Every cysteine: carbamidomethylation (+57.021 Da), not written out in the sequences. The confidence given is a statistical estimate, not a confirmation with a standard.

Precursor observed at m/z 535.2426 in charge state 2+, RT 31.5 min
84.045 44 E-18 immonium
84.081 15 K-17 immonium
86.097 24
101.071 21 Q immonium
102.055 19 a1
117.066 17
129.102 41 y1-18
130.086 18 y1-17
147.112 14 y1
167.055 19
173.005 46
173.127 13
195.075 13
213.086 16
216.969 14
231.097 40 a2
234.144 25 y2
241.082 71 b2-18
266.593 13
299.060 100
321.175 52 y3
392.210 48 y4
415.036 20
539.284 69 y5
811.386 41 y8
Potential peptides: {"EEGSQFASSK": "99%"}
Modifications: none
Precursor neutral mass: 1068.471 Da
Order not shown by the fragments: G3-Q5

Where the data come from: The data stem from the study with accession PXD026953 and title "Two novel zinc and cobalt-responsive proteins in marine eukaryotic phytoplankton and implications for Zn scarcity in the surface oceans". Sample conditions: organism: Thalassiosira pseudonana; strain: CCMP1335; material: whole cells; treatment: zinc added (no cobalt); time: log phase; medium: EDTA-buffered trace metal seawater medium. The protein sample was treated with trypsin for digestion. The peptides were measured on Q Exactive.